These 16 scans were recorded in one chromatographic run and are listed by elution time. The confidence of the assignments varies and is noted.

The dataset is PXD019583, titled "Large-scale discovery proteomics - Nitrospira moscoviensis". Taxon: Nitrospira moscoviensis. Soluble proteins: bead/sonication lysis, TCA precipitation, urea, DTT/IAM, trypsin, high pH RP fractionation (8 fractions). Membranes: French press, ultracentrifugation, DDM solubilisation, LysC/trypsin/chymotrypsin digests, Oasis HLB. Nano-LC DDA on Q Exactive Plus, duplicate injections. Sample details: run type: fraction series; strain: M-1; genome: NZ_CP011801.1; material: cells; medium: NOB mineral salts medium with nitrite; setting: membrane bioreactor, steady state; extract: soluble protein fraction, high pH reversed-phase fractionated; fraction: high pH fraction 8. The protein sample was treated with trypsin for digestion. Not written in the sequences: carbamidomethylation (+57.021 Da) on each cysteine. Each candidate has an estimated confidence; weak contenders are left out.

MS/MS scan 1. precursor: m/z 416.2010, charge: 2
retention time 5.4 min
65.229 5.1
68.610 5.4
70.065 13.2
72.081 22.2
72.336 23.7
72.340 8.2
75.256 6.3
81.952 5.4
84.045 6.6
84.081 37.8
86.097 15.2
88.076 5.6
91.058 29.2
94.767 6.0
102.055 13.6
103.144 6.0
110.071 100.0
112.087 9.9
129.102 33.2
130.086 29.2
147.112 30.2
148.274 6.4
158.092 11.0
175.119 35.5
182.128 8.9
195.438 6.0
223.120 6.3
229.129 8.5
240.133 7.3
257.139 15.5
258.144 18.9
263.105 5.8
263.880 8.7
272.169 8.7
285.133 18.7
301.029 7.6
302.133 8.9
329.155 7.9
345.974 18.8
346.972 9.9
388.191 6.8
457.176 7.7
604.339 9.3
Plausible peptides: {"HFDGVEK": "50%", "another sequence or form": "50%"}
Neutral mass: 830.387 Da
Fragment annotation:
- 147.112: y1
- 285.133: b2
- 457.176: b4
- 129.102: y1-H2O
- 130.086: y1-NH3
- 258.144: y2-H2O
- 257.139: a2
- 72.081: immonium V
- 84.045: immonium E-H2O
- 84.081: immonium K-NH3
- 102.055: immonium E
- 110.071: immonium H

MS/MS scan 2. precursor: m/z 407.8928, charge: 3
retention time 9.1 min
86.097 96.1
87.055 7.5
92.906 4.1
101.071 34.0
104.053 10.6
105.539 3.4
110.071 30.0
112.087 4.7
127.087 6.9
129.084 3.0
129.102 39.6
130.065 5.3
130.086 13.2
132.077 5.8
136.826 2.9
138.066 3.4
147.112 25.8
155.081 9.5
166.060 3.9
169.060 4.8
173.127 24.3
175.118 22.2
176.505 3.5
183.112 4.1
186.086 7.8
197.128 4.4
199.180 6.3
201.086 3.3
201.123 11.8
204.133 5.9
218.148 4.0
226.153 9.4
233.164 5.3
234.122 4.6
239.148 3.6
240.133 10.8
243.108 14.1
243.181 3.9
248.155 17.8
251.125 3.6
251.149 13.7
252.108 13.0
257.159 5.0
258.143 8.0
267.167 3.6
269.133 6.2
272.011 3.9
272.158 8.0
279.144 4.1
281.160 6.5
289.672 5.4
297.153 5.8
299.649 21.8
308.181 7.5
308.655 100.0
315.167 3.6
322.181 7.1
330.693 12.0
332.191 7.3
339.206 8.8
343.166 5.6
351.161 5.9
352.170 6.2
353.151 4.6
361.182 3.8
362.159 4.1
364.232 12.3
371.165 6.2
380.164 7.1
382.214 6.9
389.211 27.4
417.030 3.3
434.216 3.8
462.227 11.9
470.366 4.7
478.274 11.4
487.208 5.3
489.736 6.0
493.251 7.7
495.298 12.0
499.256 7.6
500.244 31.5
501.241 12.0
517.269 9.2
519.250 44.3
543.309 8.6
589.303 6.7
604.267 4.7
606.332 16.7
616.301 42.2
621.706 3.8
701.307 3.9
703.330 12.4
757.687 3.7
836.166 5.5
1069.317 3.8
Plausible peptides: {"LLHNQVQGGQK": "95%"}
Mods: none | Molecular formula: C52H88N18O16 | Calculated mass: 1220.6626 Da | Bond coverage: 7 of 10 | Source protein: Anthranilate phosphoribosyltransferase (trpD, A0A0K2G7C8) | Protein's organism: Nitrospira moscoviensis | Neutral mass: 1220.657 Da
Fragment annotation:
- 147.112: y1
- 332.191: y3
- 389.211: y4
- 517.269: y5
- 364.232: b3
- 478.274: b4
- 606.332: b5
- 129.102: y1-H2O
- 130.086: y1-NH3
- 257.159: y2-H2O
- 258.143: y2-NH3
- 315.167: y3-NH3
- 500.244: y5-NH3
- 489.736: y9-NH3++
- 589.303: b5-NH3
- 199.180: a2
- 243.108: int QGG
- 371.165: int QGGQ
- 380.164: int HNQ
- 493.251: int LHNQ
- 86.097: immonium L/I
- 87.055: immonium N
- 101.071: immonium Q
- 110.071: immonium H
Likely also present: ISPGTADR/2 at m/z 408.71, with y1 175.118, b2 201.123, y3 361.182, y4 462.227, y5 519.250, y6 616.301, y7 703.330

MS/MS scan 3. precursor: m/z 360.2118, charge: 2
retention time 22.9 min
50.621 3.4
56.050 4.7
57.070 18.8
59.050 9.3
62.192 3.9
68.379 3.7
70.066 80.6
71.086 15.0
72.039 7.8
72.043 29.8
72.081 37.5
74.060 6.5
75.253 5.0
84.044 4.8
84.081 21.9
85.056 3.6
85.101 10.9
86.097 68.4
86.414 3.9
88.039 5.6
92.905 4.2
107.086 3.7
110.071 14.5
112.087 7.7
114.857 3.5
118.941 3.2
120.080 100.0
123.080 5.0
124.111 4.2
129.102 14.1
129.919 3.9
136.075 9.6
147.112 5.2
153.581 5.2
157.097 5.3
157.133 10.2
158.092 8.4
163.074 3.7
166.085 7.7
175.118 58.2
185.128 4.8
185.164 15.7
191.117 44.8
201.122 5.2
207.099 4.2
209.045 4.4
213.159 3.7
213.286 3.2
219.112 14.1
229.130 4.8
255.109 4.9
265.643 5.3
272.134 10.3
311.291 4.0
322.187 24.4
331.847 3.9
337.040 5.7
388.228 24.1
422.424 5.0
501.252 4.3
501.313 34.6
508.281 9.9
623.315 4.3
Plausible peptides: no peptide assigned
Neutral mass: 718.409 Da

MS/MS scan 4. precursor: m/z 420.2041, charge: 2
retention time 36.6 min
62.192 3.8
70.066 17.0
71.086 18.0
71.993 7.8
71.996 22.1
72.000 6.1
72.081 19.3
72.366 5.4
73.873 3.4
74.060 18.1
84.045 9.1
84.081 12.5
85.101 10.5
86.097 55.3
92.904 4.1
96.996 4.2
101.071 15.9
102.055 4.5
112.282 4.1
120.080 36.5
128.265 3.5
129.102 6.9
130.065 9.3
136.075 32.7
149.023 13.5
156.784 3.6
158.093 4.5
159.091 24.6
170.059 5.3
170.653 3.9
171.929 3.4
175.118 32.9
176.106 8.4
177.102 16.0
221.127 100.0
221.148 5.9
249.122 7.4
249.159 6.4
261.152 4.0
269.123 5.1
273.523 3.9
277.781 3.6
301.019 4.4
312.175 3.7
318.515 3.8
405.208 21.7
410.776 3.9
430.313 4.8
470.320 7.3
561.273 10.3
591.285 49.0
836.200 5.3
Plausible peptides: unidentified
Neutral mass: 838.394 Da

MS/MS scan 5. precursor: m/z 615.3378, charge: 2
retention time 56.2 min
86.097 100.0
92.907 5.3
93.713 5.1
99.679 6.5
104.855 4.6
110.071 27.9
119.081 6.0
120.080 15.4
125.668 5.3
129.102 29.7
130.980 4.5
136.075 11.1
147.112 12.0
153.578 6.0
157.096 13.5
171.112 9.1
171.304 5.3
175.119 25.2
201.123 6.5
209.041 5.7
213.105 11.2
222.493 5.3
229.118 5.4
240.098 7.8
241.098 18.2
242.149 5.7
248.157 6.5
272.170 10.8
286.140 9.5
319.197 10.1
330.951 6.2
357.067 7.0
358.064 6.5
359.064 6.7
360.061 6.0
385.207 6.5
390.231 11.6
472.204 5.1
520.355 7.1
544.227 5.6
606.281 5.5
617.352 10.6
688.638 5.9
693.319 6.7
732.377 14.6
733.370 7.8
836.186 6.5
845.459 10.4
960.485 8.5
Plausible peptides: not identified
Neutral mass: 1228.661 Da

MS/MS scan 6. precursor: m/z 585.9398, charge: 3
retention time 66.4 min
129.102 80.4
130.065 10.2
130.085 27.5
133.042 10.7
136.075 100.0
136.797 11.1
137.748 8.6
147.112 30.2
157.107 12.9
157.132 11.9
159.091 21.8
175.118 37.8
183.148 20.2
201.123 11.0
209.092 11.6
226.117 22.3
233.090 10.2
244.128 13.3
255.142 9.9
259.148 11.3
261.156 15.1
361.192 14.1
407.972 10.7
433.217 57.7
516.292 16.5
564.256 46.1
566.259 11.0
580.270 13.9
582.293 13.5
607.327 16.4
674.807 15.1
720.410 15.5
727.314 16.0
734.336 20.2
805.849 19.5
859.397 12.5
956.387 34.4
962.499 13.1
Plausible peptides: not identified
Neutral mass: 1754.798 Da

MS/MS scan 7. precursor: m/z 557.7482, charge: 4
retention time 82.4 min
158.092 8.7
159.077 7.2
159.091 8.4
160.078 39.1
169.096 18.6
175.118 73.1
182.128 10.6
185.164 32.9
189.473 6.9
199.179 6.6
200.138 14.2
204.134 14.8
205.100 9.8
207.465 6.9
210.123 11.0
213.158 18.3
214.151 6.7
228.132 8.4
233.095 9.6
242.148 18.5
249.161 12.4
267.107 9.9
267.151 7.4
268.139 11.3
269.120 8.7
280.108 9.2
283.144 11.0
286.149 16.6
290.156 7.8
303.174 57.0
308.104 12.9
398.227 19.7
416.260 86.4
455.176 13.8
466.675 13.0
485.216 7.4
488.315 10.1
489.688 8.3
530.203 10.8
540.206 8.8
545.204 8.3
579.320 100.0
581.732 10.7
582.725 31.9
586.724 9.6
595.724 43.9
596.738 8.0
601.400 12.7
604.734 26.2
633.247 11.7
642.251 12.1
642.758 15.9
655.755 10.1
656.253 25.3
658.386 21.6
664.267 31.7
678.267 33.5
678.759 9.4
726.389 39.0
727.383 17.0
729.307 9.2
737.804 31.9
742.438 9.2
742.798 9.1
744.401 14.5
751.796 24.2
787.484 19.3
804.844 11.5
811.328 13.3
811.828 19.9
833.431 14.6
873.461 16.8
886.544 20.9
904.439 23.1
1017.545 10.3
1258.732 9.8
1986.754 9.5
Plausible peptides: not identified
Neutral mass: 2226.964 Da

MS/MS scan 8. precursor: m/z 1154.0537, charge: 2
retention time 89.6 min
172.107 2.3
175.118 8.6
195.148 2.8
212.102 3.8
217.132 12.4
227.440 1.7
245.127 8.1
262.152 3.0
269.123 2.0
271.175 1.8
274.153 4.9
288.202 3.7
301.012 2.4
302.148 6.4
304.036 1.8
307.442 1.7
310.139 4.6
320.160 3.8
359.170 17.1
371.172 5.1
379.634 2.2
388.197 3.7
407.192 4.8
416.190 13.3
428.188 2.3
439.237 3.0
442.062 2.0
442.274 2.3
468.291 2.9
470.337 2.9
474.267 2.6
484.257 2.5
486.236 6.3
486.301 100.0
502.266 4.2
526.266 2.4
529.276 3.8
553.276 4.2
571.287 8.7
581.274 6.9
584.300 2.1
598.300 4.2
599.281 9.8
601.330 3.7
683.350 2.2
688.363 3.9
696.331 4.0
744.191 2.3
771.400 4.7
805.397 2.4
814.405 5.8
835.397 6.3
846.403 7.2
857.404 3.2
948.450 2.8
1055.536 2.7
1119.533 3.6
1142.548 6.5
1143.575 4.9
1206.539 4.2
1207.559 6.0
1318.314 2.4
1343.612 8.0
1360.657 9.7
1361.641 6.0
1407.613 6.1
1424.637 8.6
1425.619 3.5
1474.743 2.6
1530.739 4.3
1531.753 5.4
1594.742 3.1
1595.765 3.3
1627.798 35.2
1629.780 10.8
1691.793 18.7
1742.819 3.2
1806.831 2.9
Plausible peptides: none found
Neutral mass: 2306.093 Da

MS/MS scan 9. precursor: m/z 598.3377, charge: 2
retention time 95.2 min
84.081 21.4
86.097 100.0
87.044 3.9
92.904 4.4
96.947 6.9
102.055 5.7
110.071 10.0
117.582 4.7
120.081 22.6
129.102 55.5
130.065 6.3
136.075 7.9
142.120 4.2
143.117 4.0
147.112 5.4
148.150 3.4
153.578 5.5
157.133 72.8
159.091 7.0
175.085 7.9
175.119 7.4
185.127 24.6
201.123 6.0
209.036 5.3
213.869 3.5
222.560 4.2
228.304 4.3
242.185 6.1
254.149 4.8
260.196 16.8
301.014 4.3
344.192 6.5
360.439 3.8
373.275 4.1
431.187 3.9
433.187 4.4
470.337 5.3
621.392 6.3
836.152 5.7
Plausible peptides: no reliable match
Neutral mass: 1194.661 Da

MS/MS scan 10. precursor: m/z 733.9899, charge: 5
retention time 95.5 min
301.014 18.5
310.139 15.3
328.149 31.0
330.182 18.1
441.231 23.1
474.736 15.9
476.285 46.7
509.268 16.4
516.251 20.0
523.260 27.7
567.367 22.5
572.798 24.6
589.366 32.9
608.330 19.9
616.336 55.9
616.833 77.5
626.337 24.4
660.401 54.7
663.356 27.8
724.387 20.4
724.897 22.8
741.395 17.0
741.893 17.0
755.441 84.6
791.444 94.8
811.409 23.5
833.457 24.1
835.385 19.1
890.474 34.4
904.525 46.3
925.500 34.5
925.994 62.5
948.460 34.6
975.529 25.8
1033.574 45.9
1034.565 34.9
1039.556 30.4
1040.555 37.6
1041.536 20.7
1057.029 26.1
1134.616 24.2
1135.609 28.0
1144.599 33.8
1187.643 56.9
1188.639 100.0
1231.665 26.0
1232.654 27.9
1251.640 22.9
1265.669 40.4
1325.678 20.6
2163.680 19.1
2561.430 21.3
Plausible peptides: unknown
Neutral mass: 3664.913 Da

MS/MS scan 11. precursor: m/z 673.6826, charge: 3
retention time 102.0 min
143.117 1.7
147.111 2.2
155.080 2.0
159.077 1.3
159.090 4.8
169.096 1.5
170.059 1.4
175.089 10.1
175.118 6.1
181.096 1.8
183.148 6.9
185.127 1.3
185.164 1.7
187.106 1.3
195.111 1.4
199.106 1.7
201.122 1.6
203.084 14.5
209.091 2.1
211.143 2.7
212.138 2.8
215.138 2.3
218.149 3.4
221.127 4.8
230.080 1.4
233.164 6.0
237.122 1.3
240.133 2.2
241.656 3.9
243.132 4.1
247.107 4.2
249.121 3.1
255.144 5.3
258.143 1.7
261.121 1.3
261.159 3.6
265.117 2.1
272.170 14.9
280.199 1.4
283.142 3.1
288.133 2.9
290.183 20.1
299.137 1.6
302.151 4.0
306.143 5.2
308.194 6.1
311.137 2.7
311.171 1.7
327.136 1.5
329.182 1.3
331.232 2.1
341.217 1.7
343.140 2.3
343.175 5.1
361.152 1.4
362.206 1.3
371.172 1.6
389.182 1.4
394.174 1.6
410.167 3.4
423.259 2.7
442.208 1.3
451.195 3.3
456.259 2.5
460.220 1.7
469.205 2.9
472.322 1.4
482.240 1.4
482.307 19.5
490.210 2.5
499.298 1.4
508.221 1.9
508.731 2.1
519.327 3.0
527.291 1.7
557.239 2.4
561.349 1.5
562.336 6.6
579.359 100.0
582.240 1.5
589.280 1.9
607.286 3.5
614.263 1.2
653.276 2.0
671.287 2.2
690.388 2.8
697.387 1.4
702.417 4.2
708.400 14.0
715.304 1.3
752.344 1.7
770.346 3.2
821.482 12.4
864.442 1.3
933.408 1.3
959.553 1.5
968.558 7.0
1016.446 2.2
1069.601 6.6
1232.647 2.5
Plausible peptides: no reliable match
Neutral mass: 2018.026 Da

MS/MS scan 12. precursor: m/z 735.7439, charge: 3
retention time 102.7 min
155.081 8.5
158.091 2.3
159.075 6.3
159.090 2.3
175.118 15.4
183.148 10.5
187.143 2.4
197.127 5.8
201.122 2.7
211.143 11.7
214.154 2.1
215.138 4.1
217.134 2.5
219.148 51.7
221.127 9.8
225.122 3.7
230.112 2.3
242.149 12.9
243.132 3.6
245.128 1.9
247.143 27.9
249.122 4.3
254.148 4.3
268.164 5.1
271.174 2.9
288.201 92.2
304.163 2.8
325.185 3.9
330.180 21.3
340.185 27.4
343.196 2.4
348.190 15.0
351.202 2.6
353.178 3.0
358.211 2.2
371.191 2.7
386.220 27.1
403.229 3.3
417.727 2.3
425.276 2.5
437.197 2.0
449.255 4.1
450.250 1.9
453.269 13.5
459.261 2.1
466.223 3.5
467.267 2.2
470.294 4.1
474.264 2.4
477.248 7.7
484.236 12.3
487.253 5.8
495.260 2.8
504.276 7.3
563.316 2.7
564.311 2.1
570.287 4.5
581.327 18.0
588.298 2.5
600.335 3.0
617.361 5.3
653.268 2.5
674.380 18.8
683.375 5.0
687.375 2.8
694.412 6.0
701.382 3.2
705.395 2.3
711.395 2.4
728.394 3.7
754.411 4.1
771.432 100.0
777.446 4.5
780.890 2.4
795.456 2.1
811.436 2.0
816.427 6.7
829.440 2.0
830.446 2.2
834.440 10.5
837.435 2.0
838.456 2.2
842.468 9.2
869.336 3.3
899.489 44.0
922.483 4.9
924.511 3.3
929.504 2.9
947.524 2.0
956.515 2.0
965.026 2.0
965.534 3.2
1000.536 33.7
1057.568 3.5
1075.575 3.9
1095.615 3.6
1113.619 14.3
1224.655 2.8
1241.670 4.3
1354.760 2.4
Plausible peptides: not identified
Neutral mass: 2204.210 Da

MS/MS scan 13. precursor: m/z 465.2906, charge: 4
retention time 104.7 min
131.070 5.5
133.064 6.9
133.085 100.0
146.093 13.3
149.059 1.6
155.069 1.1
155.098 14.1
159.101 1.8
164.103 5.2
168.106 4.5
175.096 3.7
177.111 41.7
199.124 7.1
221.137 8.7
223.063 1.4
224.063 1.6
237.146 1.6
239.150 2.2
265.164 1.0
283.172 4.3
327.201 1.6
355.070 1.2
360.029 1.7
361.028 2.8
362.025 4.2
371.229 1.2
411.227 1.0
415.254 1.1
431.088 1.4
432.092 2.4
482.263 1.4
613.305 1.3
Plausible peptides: unknown
Neutral mass: 1857.133 Da

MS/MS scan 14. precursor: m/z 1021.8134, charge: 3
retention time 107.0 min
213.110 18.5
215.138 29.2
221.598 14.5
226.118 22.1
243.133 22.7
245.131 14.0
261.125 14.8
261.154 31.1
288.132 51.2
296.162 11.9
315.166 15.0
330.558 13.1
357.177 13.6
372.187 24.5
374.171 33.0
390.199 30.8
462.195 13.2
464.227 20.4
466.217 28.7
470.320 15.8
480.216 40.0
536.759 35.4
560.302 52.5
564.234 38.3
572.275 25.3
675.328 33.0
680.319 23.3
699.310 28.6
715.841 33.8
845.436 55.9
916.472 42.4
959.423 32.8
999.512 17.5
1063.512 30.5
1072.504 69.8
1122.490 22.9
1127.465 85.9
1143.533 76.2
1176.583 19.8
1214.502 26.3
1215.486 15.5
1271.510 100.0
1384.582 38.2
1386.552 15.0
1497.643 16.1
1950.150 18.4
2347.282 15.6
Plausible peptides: no peptide assigned
Neutral mass: 3062.418 Da

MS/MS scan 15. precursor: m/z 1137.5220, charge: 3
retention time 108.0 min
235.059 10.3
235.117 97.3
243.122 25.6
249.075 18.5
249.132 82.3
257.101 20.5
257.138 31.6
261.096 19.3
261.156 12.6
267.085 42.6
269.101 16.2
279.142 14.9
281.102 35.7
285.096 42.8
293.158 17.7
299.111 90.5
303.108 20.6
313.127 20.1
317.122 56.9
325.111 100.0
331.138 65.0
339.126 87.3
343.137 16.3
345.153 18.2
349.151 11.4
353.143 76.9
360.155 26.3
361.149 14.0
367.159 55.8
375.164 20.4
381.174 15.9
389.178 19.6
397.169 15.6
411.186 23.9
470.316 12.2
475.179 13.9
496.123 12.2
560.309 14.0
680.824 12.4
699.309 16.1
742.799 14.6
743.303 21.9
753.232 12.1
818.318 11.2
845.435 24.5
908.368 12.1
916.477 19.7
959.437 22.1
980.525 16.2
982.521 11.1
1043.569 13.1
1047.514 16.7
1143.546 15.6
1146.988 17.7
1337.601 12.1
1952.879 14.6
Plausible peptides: none found
Neutral mass: 3409.544 Da

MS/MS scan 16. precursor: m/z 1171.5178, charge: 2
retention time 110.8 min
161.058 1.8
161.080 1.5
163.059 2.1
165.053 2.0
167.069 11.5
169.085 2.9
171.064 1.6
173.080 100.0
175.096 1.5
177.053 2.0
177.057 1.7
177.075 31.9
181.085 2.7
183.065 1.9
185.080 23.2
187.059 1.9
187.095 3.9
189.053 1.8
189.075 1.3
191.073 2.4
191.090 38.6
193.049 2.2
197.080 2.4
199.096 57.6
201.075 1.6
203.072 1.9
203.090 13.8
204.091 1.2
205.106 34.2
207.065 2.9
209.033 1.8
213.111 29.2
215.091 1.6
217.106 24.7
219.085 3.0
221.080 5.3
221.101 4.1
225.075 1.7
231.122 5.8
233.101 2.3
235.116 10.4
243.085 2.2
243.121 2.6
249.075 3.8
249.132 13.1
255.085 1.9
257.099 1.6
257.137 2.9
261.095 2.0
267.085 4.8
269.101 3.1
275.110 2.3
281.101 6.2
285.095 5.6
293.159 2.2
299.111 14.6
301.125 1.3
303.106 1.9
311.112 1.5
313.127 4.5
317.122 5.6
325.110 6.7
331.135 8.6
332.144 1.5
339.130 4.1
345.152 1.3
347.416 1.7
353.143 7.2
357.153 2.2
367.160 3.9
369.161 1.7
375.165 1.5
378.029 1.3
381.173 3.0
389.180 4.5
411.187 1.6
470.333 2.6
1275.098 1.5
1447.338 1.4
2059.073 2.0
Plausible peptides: no confident match
Neutral mass: 2341.021 Da